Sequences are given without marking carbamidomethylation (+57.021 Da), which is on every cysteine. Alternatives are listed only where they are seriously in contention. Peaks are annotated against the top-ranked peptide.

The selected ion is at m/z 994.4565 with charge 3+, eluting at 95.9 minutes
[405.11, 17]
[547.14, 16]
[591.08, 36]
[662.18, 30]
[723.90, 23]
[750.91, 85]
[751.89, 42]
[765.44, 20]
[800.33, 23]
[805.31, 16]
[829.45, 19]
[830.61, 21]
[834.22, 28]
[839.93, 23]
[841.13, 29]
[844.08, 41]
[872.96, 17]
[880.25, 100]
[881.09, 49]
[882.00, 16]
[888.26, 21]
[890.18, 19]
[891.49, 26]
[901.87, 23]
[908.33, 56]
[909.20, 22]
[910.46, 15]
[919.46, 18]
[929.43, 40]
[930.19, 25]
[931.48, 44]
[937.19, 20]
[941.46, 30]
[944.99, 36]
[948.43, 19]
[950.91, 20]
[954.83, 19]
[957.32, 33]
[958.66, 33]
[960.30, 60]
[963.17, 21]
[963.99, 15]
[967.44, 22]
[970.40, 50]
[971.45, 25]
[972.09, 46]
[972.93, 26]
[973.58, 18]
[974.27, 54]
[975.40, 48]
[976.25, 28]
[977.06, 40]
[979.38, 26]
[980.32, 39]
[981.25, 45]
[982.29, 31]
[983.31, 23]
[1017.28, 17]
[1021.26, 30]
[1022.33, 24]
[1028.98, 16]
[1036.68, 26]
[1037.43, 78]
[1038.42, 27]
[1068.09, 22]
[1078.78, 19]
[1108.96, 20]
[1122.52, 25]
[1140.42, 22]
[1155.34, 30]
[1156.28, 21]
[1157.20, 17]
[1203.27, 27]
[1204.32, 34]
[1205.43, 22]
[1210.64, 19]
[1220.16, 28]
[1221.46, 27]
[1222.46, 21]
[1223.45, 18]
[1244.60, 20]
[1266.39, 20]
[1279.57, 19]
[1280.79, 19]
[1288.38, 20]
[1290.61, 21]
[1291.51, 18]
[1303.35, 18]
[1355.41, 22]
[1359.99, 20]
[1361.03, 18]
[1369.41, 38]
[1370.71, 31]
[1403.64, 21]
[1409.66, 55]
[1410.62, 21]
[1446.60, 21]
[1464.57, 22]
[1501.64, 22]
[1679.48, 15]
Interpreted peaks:
405.11	y3+
591.08	y5+
662.18	y6+
765.44	y14++
834.22	y8+
839.93	b15++
880.25	y16++
890.18	b8-H2O+
908.33	b8+
909.20	b8+ 13C
957.32	b17++
980.32	y18++
981.25	y9+
982.29	y9+ 13C
1021.26	b9+
1022.33	b9+ 13C
1037.43	y19++
1122.52	b10+
1155.34	y11+
1156.28	y11+ 13C
1221.46	b11+
1222.46	b11+ 13C
1288.38	b24++
1403.64	b26++
Possible identities:
#1 YDQATDTILTVTENIFSSM[Oxidation]GDAGEMVR picked at isotope +1	probable
Molecular formula: C125H198N32O48S2; Intensity explained: 28%; Residues the ladder does not order: Y1-I8, T12-E13, N14-I15, G20-D21, G23-E24, M25-V26

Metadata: Enzyme used for proteolysis: trypsin. Precursor fragmentation: CID. Expect fragment mass errors of up to 0.5 m/z.